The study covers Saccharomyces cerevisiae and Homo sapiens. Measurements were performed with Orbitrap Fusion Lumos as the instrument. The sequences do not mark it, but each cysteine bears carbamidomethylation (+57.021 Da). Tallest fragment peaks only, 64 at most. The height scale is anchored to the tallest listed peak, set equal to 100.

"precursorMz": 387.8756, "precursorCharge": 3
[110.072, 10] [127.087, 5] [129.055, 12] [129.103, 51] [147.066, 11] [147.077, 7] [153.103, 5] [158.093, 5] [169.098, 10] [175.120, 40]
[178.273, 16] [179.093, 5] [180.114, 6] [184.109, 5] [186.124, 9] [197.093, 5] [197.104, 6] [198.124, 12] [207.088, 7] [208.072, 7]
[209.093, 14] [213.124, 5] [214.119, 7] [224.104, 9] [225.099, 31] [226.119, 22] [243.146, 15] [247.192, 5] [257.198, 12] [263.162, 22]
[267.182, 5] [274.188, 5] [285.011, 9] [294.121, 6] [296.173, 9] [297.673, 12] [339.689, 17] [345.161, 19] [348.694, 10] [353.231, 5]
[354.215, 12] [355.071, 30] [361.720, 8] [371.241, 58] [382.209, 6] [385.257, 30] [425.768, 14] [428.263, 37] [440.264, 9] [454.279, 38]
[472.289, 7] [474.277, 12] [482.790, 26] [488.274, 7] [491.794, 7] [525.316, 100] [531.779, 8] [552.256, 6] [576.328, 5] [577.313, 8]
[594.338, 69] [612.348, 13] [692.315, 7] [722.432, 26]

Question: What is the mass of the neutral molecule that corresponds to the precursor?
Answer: Evaluating 3 × (m/z − 1.00728) gives 1160.605 Da.

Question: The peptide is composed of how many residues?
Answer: Length: 10 residues.

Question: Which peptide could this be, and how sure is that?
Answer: VNKKS(ph)PGPVR
Est. probability: 99%

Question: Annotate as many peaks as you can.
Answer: 158.093 [y1-NH3]; 175.120 [y1]; 186.124 [y3^2+]; 197.093 [b2-NH3]; 214.119 [b2]; 243.146 [int NK]; 257.198 [int KK]; 263.162 [y5^2+]; 274.188 [y2]; 297.673 [y6-H3PO4^2+]; 353.231 [y3-H2O]; 354.215 [y3-NH3]; 361.720 [y7-H3PO4^2+]; 371.241 [y3]; 425.768 [y8-H3PO4^2+]; 428.263 [y4]; 482.790 [y9-H3PO4^2+]; 525.316 [y5]; 531.779 [y9^2+]; 594.338 [y6-H3PO4]; 692.315 [y6]; 722.432 [y7-H3PO4]

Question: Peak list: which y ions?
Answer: y1, y2, y3, y4, y5, y6 and y9.